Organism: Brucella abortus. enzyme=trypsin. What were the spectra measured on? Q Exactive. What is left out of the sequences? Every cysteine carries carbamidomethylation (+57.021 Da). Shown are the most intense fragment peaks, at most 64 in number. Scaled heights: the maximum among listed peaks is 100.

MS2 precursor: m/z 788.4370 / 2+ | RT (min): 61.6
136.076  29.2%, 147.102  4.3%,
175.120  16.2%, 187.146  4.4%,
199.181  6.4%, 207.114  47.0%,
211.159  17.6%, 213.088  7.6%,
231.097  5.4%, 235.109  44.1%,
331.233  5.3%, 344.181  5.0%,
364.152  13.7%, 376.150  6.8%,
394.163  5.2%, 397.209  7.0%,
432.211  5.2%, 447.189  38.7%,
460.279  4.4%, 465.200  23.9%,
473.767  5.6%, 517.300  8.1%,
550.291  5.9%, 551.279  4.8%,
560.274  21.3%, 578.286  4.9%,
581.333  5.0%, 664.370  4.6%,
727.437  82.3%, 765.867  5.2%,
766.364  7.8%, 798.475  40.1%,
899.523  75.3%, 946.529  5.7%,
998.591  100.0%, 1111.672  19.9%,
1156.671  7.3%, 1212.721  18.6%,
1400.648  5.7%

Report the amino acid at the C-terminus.
The residue is lysine (K).

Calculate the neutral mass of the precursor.
1574.859 Da, obtained as 2 × (m/z − 1.00728).

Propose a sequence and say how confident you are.
#1 AYETIVTAPLGELAK: very strong, 99%

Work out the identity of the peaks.
998.591 y(10), 727.437 y(7), 899.523 y(9), 207.114 a(2), 235.109 b(2), 798.475 y(8), 447.189 b(4)-H2O, 136.076 imm Y, 465.200 b(4), 560.274 b(5)-H2O, 1111.672 y(11), 1212.721 y(12), 364.152 b(3), 517.300 y(5), 213.088 int(ET-H2O), 397.209 int(PLGE), 376.150 int(YET-H2O), 550.291 a(5), 231.097 int(ET), 331.233 y(3), 394.163 int(YET), 581.333 int(PLGELA), 344.181 int(ETI), 578.286 b(5), 460.279 y(4)

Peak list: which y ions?
y3, y4, y5, y7, y8, y9, y10, y11 and y12.